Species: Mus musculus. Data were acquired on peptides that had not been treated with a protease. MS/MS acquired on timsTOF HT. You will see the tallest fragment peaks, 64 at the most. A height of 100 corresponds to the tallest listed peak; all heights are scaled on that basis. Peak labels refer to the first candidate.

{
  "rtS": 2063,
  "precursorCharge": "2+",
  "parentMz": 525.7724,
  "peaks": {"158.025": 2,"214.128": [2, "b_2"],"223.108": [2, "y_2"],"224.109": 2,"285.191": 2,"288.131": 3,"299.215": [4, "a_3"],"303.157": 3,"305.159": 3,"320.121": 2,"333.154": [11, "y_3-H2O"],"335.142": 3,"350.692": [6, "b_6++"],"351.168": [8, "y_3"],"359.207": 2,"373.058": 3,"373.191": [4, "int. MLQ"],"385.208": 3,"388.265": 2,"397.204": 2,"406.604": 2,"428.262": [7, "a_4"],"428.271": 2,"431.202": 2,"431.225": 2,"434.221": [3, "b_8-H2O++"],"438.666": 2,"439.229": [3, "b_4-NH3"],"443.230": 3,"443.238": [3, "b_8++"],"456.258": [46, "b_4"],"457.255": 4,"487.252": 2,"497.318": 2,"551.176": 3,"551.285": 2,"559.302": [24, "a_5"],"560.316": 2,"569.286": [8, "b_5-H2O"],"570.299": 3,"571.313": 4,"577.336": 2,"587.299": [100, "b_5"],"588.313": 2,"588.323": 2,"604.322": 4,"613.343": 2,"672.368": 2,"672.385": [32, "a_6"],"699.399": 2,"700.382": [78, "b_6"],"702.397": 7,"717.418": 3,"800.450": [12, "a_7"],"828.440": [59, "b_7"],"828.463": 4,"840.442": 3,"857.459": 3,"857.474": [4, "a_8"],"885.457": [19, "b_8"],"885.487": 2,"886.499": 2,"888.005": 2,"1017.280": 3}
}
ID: RGLEMLQGF 0.99
PTMs: none; Elemental formula: C46H75N13O13S; Intensity explained: 79%; Cleavages seen: 6 of 8; Protein: Stimulated by retinoic acid gene 6 protein-like (Stra6l, Q9DBN1); Protein's organism: Mus musculus; Precursor neutral mass: 1049.530 Da